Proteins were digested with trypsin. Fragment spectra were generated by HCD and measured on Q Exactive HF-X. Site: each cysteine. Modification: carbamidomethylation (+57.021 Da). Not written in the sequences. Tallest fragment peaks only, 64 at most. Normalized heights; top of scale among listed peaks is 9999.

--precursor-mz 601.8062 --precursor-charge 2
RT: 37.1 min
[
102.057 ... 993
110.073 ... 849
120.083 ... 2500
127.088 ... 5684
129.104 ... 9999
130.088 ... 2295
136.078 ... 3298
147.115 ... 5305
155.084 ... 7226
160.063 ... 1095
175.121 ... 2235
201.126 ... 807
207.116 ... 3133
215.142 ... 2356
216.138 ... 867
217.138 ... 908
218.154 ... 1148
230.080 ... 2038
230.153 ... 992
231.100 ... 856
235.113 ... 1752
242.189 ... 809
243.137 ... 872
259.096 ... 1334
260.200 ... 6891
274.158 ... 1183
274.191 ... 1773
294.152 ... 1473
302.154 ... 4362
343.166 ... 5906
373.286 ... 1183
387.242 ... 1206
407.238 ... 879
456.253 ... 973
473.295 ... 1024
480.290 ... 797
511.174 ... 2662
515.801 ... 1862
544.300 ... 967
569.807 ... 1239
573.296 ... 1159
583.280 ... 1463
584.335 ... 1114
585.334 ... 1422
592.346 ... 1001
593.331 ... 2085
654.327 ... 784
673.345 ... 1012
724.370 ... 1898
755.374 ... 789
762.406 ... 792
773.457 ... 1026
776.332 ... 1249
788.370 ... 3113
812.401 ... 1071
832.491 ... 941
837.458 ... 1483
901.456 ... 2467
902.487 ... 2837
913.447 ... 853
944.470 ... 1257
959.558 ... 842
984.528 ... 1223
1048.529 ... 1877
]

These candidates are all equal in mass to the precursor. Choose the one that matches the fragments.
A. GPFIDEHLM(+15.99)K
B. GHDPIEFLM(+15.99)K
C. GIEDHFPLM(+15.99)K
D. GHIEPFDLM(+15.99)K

Best fit: A
Matched fragment ions of the b and y series: 11 for A, 4 for B, 4 for C and 4 for D.

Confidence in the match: very high, 99%
Marked peaks: imm(E) 102.057; imm(H) 110.073; imm(F) 120.083; a2+ 127.088; y1-H2O+ 129.104; y1-NH3+ 130.088; y1+ 147.115; b2+ 155.084; y2-CH4SO+ 230.153; a3+ 274.158; y2+ 294.152; b3+ 302.154; y3+ 407.238; y4+ 544.300; precursor-CH4SO++ 569.807; y9++ 573.296; y5+ 673.345; y6-CH4SO+ 724.370; y6+ 788.370; y7-CH4SO+ 837.458; y7+ 901.456; y8-CH4SO+ 984.528; y8+ 1048.529
Probably co-isolated: KGMDESQITGTASSYAR/3 at m/z 601.29, with y1+ 175.121; y6+ 654.327; y7+ 755.374; b7+ 776.332; y8+ 812.401; y9+ 913.447